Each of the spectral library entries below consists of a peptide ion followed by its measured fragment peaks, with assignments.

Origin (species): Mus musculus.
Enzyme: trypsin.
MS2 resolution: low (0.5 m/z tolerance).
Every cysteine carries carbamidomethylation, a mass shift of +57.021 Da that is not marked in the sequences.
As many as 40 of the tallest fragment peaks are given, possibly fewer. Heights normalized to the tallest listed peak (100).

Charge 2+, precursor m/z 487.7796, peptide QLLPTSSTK
110.04 <12.4>;
120.08 <13.1>;
129.06 <46.6> y1-H2O;
130.07 <19.0>;
147.11 <20.0> y1;
175.13 <13.2>;
196.16 <28.2>;
197.12 <23.5>;
199.14 <13.8>;
212.10 <10.4>;
214.20 <38.8> a2;
224.17 <35.3> b2-H2O;
225.12 <12.7>;
242.12 <14.7> b2;
246.18 <40.5>;
248.14 <12.8> y2;
258.13 <10.0>;
268.12 <12.0>;
274.13 <10.2>;
310.60 <30.3> y6^2+;
317.12 <10.9>;
337.16 <19.6> b3-H2O;
338.19 <9.9>;
341.17 <12.5>;
355.25 <17.7> b3;
359.22 <10.0>;
373.21 <10.1>;
422.23 <27.6> y4;
470.29 <11.1>;
478.68 <19.1> precursor-H2O^2+;
479.31 <11.6>;
523.32 <25.4> y5;
533.20 <12.2>;
588.29 <26.4>;
602.27 <13.3> y6-H2O;
620.37 <100.0> y6;
621.30 <24.8> y6 13C;
701.43 <11.4>;
733.47 <38.5> y7;
734.40 <11.9> y7 13C
Confidence in the match: confident

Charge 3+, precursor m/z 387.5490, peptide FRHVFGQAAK
101.08 <10.9>;
102.09 <12.2>;
110.11 <22.8> imm H;
120.11 <100.0> imm F;
129.16 <47.9> y1-H2O;
130.13 <43.4>;
147.09 <35.4> y1;
173.13 <21.1>;
186.10 <19.0>;
201.11 <15.4> y2-NH3;
207.20 <17.7>;
217.10 <9.9>;
218.14 <18.6> y2;
221.15 <10.7> b3^2+;
256.98 <28.7>;
260.20 <12.7>;
287.14 <37.6>;
288.13 <9.4>;
289.20 <16.9> y3;
304.17 <51.0> b2;
305.13 <11.2>;
322.14 <11.1>;
330.35 <15.2>;
333.18 <14.2>;
344.33 <10.0> b5^2+;
372.78 <11.3> b6^2+;
381.33 <27.6>;
413.27 <16.9> a3;
424.19 <9.6> b3-NH3;
436.97 <9.5> b7^2+;
441.22 <68.8> b3;
442.23 <17.2> b3 13C;
474.25 <17.7> y5;
476.29 <12.9>;
512.32 <22.7> a4;
540.26 <32.8> b4;
541.30 <11.9> b4 13C;
575.34 <12.0>;
621.31 <13.2> y6;
744.46 <20.3> b6
Confidence in the match: confident

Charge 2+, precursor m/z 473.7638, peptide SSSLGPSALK
102.10 <20.3>;
110.09 <12.7>;
120.12 <16.9>;
129.12 <83.3> y1-H2O;
130.11 <23.9>;
136.05 <20.9>;
147.10 <61.4> a2 or y1;
155.07 <15.3>;
157.03 <26.4> b2-H2O;
159.11 <15.2>;
173.12 <33.7>;
175.11 <47.5> b2;
183.14 <15.5>;
199.17 <11.1>;
201.10 <12.3>;
226.17 <20.2>;
240.19 <15.0>;
242.18 <11.1> y2-H2O;
244.13 <34.1> b3-H2O;
258.21 <10.4> y5^2+;
260.21 <13.7> y2;
272.16 <10.7>;
322.19 <11.8>;
341.24 <10.6>;
369.20 <12.3>;
398.23 <15.4>;
408.16 <18.0>;
426.24 <16.0>;
438.03 <10.2>;
456.16 <12.2>;
492.98 <19.2>;
515.39 <27.5> y5;
566.42 <33.4>;
572.37 <100.0> y6;
573.32 <28.3> y6 13C;
630.45 <10.3>;
685.47 <20.7> y7;
686.48 <11.9> y7 13C;
772.51 <29.2> y8;
773.47 <16.3> y8 13C
Confidence in the match: confident

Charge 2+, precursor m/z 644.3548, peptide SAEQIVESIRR
110.13 <100.0>;
129.10 <67.1>;
130.08 <25.6>;
131.06 <33.3> a2;
136.08 <39.4>;
159.07 <46.2> b2;
173.06 <31.1>;
175.10 <85.5> y1;
183.12 <23.2>;
201.11 <21.7>;
240.11 <25.1>;
244.12 <18.9>;
258.09 <33.1>;
288.20 <53.9> b3;
305.16 <20.0>;
416.25 <57.9> b4;
436.58 <18.9>;
492.34 <22.1>;
501.04 <64.8> y8^2+;
504.10 <22.3>;
514.35 <25.6> y4-NH3;
529.32 <23.6> b5;
531.43 <47.5> y4;
545.26 <22.1>;
565.46 <33.0> y9^2+;
600.65 <26.9>;
604.72 <32.4>;
629.42 <20.5>;
635.63 <41.7> precursor-H2O^2+;
660.47 <18.8> y5;
742.46 <64.5>;
743.45 <38.5>;
759.45 <38.5> y6;
841.48 <26.8>;
855.49 <33.0>;
856.47 <22.6>;
872.56 <27.7> y7;
942.53 <41.9>;
983.59 <19.4> y8-NH3;
1113.62 <27.7> b10
Confidence in the match: confident